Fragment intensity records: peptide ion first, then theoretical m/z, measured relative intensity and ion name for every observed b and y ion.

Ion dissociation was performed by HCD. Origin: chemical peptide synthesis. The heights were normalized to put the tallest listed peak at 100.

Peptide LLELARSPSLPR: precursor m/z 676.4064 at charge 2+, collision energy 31
<pre>
pic 175.119 intensité 43 (y1)
pic 227.175 intensité 56 (b2)
pic 272.172 intensité 43 (y2)
pic 356.218 intensité 48 (b3)
pic 385.256 intensité 6 (y3)
pic 406.741 intensité 5 (y7^2)
pic 442.259 intensité 7 (y8^2)
pic 469.302 intensité 8 (b4)
pic 472.288 intensité 4 (y4)
pic 484.282 intensité 3 (b9^2)
pic 498.801 intensité 100 (y9^2)
pic 540.339 intensité 5 (b5)
pic 563.322 intensité 12 (y10^2)
pic 569.341 intensité 49 (y5)
pic 619.864 intensité 9 (y11^2)
pic 656.373 intensité 70 (y6)
pic 696.440 intensité 27 (b6)
pic 783.472 intensité 12 (b7)
pic 883.511 intensité 3 (y8)
pic 967.557 intensité 27 (b9)
pic 1080.641 intensité 73 (b10)
pic 1177.694 intensité 15 (b11)
</pre>

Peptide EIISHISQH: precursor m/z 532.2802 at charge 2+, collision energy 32
<pre>
pic 156.077 intensité 100 (y1)
pic 243.134 intensité 54 (b2)
pic 284.135 intensité 5 (y2)
pic 311.159 intensité 25 (y5^2)
pic 354.675 intensité 35 (y6^2)
pic 356.218 intensité 6 (b3)
pic 371.167 intensité 51 (y3)
pic 411.217 intensité 50 (y7^2)
pic 443.250 intensité 2 (b4)
pic 467.759 intensité 11 (y8^2)
pic 484.251 intensité 35 (y4)
pic 580.309 intensité 11 (b5)
pic 621.310 intensité 36 (y5)
pic 693.393 intensité 11 (b6)
pic 708.342 intensité 84 (y6)
pic 780.425 intensité 7 (b7)
pic 821.426 intensité 63 (y7)
pic 908.484 intensité 9 (b8)
</pre>

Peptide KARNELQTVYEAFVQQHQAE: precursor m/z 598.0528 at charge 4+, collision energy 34
<pre>
pic 148.060 intensité 59 (y1)
pic 200.139 intensité 2 (b2)
pic 219.098 intensité 11 (y2)
pic 347.156 intensité 7 (y3)
pic 356.240 intensité 1 (b3)
pic 356.709 intensité 2 (b6^2)
pic 370.670 intensité 7 (y6^2)
pic 420.204 intensité 10 (y7^2)
pic 420.738 intensité 9 (b7^2)
pic 444.902 intensité 1 (b11^3)
pic 471.262 intensité 32 (b8^2)
pic 484.215 intensité 36 (y4)
pic 493.738 intensité 3 (y8^2)
pic 520.796 intensité 75 (b9^2)
pic 593.313 intensité 11 (b15^3)
pic 599.326 intensité 4 (b5)
pic 602.328 intensité 43 (b10^2)
pic 612.274 intensité 14 (y5)
pic 666.849 intensité 74 (b11^2)
pic 675.310 intensité 2 (y11^2)
pic 702.367 intensité 100 (b12^2)
pic 712.410 intensité 6 (b6)
pic 740.332 intensité 32 (y6)
pic 748.050 intensité 2 (b19^3)
pic 775.902 intensité 22 (b13^2)
pic 825.436 intensité 3 (b14^2)
pic 839.401 intensité 23 (y7)
pic 941.516 intensité 5 (b8)
pic 986.469 intensité 5 (y8)
pic 1040.585 intensité 11 (b9)
pic 1057.506 intensité 1 (y9)
</pre>

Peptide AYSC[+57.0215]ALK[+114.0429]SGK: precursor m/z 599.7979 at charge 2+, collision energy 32
<pre>
pic 147.113 intensité 6 (y1)
pic 204.134 intensité 8 (y2)
pic 235.108 intensité 31 (b2)
pic 291.166 intensité 28 (y3)
pic 322.140 intensité 8 (b3)
pic 439.232 intensité 11 (y7^2)
pic 482.170 intensité 2 (b4)
pic 482.748 intensité 15 (y8^2)
pic 533.304 intensité 34 (y4)
pic 553.208 intensité 2 (b5)
pic 564.279 intensité 6 (y9^2)
pic 646.388 intensité 31 (y5)
pic 666.292 intensité 2 (b6)
pic 717.425 intensité 47 (y6)
pic 877.456 intensité 33 (y7)
pic 908.429 intensité 2 (b7)
pic 964.488 intensité 100 (y8)
</pre>

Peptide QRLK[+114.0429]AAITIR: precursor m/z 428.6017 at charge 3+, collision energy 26
<pre>
pic 175.119 intensité 9 (y1)
pic 195.129 intensité 3 (y3^2)
pic 251.671 intensité 5 (y4^2)
pic 285.167 intensité 8 (b2)
pic 288.203 intensité 9 (y2)
pic 320.698 intensité 12 (b4^2)
pic 356.217 intensité 8 (b5^2)
pic 389.251 intensité 100 (y3)
pic 391.735 intensité 12 (b6^2)
pic 398.251 intensité 13 (b3)
pic 443.777 intensité 6 (y7^2)
pic 448.277 intensité 2 (b7^2)
pic 500.319 intensité 6 (y8^2)
pic 502.335 intensité 90 (y4)
pic 555.343 intensité 2 (b9^2)
pic 573.372 intensité 66 (y5)
pic 578.370 intensité 9 (y9^2)
pic 640.389 intensité 10 (b4)
pic 644.409 intensité 49 (y6)
pic 711.426 intensité 8 (b5)
pic 782.463 intensité 14 (b6)
</pre>

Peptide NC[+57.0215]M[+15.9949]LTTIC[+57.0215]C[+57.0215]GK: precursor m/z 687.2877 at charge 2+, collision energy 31
<pre>
pic 147.113 intensité 7 (y1)
pic 204.134 intensité 15 (y2)
pic 275.081 intensité 60 (b2)
pic 364.165 intensité 36 (y3)
pic 420.191 intensité 2 (y7^2)
pic 422.116 intensité 45 (b3)
pic 524.196 intensité 86 (y4)
pic 535.200 intensité 9 (b4)
pic 630.266 intensité 9 (y10^2)
pic 636.248 intensité 2 (b5)
pic 637.280 intensité 34 (y5)
pic 737.296 intensité 2 (b6)
pic 738.327 intensité 61 (y6)
pic 839.375 intensité 100 (y7)
pic 850.380 intensité 2 (b7)
pic 952.459 intensité 51 (y8)
pic 1099.495 intensité 21 (y9)
</pre>

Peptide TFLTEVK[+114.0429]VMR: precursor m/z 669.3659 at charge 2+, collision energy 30
<pre>
pic 175.119 intensité 19 (y1)
pic 249.123 intensité 72 (b2)
pic 306.159 intensité 7 (y2)
pic 362.207 intensité 17 (b3)
pic 405.228 intensité 13 (y3)
pic 463.255 intensité 8 (b4)
pic 488.766 intensité 7 (y7^2)
pic 545.308 intensité 14 (y8^2)
pic 618.842 intensité 5 (y9^2)
pic 647.366 intensité 30 (y4)
pic 746.434 intensité 40 (y5)
pic 875.477 intensité 47 (y6)
pic 976.524 intensité 100 (y7)
pic 1089.609 intensité 70 (y8)
</pre>

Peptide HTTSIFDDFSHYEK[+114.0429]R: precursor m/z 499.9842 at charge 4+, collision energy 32
<pre>
pic 175.119 intensité 7 (y1)
pic 239.114 intensité 19 (b2)
pic 340.162 intensité 5 (b3)
pic 417.257 intensité 19 (y2)
pic 423.714 intensité 28 (y5^2)
pic 427.194 intensité 48 (b4)
pic 467.230 intensité 20 (y6^2)
pic 486.553 intensité 2 (y10^3)
pic 540.278 intensité 35 (b5)
pic 540.765 intensité 25 (y7^2)
pic 546.299 intensité 18 (y3)
pic 598.278 intensité 42 (y8^2)
pic 655.792 intensité 100 (y9^2)
pic 687.346 intensité 2 (b6)
pic 709.363 intensité 45 (y4)
pic 729.326 intensité 54 (y10^2)
pic 846.422 intensité 20 (y5)
pic 933.454 intensité 19 (y6)
pic 1080.522 intensité 2 (y7)
pic 1195.549 intensité 2 (y8)
</pre>

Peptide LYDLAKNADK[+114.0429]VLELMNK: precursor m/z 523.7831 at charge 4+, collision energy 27
<pre>
pic 147.113 intensité 13 (y1)
pic 261.156 intensité 28 (y2)
pic 277.155 intensité 35 (b2)
pic 317.665 intensité 3 (y5^2)
pic 374.207 intensité 7 (y6^2)
pic 392.182 intensité 46 (b3)
pic 449.242 intensité 7 (b11^3)
pic 502.756 intensité 3 (b9^2)
pic 505.280 intensité 56 (y4)
pic 506.277 intensité 11 (y12^3)
pic 544.810 intensité 9 (y8^2)
pic 567.645 intensité 10 (b14^3)
pic 576.303 intensité 7 (b5)
pic 602.324 intensité 4 (y9^2)
pic 605.993 intensité 42 (y15^3)
pic 623.825 intensité 7 (b10^2)
pic 634.323 intensité 86 (y5)
pic 660.347 intensité 63 (y16^3)
pic 673.359 intensité 12 (b11^2)
pic 694.864 intensité 7 (y11^2)
pic 747.407 intensité 100 (y6)
pic 758.911 intensité 12 (y12^2)
pic 794.430 intensité 44 (y13^2)
pic 846.475 intensité 24 (y7)
pic 850.972 intensité 15 (y14^2)
pic 908.485 intensité 14 (y15^2)
</pre>

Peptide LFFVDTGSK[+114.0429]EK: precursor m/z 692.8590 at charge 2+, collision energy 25
<pre>
pic 147.113 intensité 4 (y1)
pic 261.160 intensité 78 (b2)
pic 276.155 intensité 3 (y2)
pic 408.228 intensité 53 (b3)
pic 439.714 intensité 1 (y7^2)
pic 489.249 intensité 3 (y8^2)
pic 507.297 intensité 10 (b4)
pic 518.293 intensité 5 (y3)
pic 562.783 intensité 55 (y9^2)
pic 605.325 intensité 9 (y4)
pic 622.324 intensité 7 (b5)
pic 636.317 intensité 22 (y10^2)
pic 662.347 intensité 27 (y5)
pic 723.371 intensité 4 (b6)
pic 763.394 intensité 36 (y6)
pic 780.393 intensité 1 (b7)
pic 878.421 intensité 100 (y7)
pic 977.490 intensité 60 (y8)
pic 1109.563 intensité 1 (b9)
pic 1124.558 intensité 77 (y9)
pic 1238.605 intensité 2 (b10)
pic 1271.627 intensité 4 (y10)
</pre>

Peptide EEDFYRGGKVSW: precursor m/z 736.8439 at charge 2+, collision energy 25
<pre>
pic 205.097 intensité 35 (y1)
pic 259.092 intensité 10 (b2)
pic 292.129 intensité 84 (y2)
pic 374.119 intensité 6 (b3)
pic 391.198 intensité 10 (y3)
pic 519.293 intensité 6 (y4)
pic 541.749 intensité 6 (b9^2)
pic 550.288 intensité 32 (y9^2)
pic 591.283 intensité 84 (b10^2)
pic 607.801 intensité 35 (y10^2)
pic 633.336 intensité 6 (y6)
pic 634.799 intensité 100 (b11^2)
pic 672.323 intensité 16 (y11^2)
pic 789.437 intensité 13 (y7)
pic 840.352 intensité 10 (b6)
pic 952.500 intensité 13 (y8)
pic 1082.490 intensité 65 (b9)
pic 1099.568 intensité 10 (y9)
pic 1181.559 intensité 65 (b10)
pic 1214.595 intensité 16 (y10)
pic 1268.591 intensité 10 (b11)
</pre>

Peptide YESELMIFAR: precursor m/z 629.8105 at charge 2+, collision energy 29
<pre>
pic 175.119 intensité 5 (y1)
pic 246.156 intensité 4 (y2)
pic 293.113 intensité 35 (b2)
pic 380.145 intensité 5 (b3)
pic 393.224 intensité 15 (y3)
pic 506.309 intensité 16 (y4)
pic 509.188 intensité 3 (b4)
pic 622.272 intensité 1 (b5)
pic 637.349 intensité 32 (y5)
pic 750.433 intensité 28 (y6)
pic 879.476 intensité 13 (y7)
pic 966.508 intensité 100 (y8)
pic 1095.550 intensité 14 (y9)
</pre>

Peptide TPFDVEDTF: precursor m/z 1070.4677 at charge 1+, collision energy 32
<pre>
pic 166.086 intensité 2 (y1)
pic 199.108 intensité 19 (b2)
pic 267.134 intensité 3 (y2)
pic 346.176 intensité 15 (b3)
pic 461.203 intensité 100 (b4)
pic 560.271 intensité 23 (b5)
pic 689.314 intensité 8 (b6)
pic 804.341 intensité 11 (b7)
pic 905.389 intensité 1 (b8)
pic 969.420 intensité 2 (y8)
</pre>